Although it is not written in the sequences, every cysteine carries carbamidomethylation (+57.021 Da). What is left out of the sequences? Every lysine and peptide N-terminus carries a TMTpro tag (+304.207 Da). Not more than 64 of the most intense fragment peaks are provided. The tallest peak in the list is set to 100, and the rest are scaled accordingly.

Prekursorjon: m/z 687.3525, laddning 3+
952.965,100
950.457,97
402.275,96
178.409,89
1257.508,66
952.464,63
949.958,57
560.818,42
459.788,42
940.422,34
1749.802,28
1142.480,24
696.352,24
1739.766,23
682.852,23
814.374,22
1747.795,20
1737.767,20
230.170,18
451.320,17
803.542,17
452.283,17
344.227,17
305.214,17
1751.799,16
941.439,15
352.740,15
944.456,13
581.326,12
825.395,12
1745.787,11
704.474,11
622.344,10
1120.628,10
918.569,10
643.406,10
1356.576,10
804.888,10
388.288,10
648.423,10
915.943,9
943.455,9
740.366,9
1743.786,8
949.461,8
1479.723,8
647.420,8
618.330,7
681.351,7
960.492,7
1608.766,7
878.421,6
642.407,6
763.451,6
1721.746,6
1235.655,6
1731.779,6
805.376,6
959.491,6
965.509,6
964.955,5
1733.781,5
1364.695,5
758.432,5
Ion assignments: 451.320 y1 | 704.474 y3 | 352.740 y3++ | 803.542 y4 | 402.275 y4++ | 918.569 y5 | 459.788 y5++ | 1120.628 y7 | 560.818 y7++ | 1235.655 y8 | 618.330 y8++ | 1364.695 y9 | 682.852 y9++ | 1479.723 y10 | 740.366 y10++ | 1608.766 y11 | 804.888 y11++ | 452.283 b1 | 581.326 b2 | 696.352 b3 | 825.395 b4 | 940.422 b5 | 1142.480 b7 | 1257.508 b8 | 1356.576 b9 | 805.376 b11++ | 344.227 y3-NH3++ | 681.351 parent-H2O+++ | 305.214 intact tag
Assignment: FEDEDSDDVPRK
How sure: 99%
Molecular formula: C76[13C]14H140N18[15N]4O32
Calculated monoisotopic mass: 2059.0355 Da
Precursor error: +0.1 ppm
Explained intensity: 44%
Backbone bonds with an ion: 9 of 11
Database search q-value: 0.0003
Source protein: RNA-binding protein 25 (RBM25, P49756)
Observed mass: 2059.036 Da
Order not fixed by the main ion series: S6-D7, P10-R11

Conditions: Organism of origin: Homo sapiens. Experimental condition: strain: HCT116; material: cell lysate; extract: soluble fraction after 48-58 °C heat gradient; multiplexed treatments: water control, O-acetyl-ADP-ribose, ADP-ribose, nicotinamide, NAD, AMP (1 mM each). Proteins were digested with trypsin. For these measurements the instrument was Orbitrap Fusion Lumos and fragmentation was done by HCD.